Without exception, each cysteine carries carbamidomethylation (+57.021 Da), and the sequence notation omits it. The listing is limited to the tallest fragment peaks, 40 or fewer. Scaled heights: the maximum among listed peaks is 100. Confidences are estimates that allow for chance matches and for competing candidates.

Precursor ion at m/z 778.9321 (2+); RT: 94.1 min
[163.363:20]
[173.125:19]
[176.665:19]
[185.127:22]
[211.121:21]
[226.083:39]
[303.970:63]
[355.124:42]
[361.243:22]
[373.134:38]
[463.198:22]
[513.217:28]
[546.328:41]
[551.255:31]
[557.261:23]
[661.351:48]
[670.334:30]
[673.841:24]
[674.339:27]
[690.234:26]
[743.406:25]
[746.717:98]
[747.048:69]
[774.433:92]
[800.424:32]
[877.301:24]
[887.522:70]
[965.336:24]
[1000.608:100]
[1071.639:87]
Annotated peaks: 1000.608 [y9] | 774.433 [y7] | 1071.639 [y10] | 887.522 [y8] | 661.351 [y6] | 355.124 [b3-H2O] | 546.328 [y5] | 226.083 [b2-H2O] | 373.134 [b3] | 670.334 [b6] | 557.261 [b5] | 361.243 [y3] | 185.127 [int(LA)]
Candidate: ENELALIIDGQTLK
Assignment confidence: 0.99
Alternative assignments: none in contention
PTMs: none | Calculated monoisotopic mass: 1555.8457 Da | Mass error: +2.5 ppm | Explained intensity: 53% | Cleavages seen: 8 of 13 | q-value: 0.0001

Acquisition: Material from Danio rerio was analysed. Recorded for this sample: material: photoreceptor outer segments (retina); genotype: bbs1 knockout; time: adult, 5 months; extract: sucrose gradient enriched outer segments. The peptides result from digestion with trypsin. For these measurements the instrument was Q Exactive HF and fragmentation was done by HCD.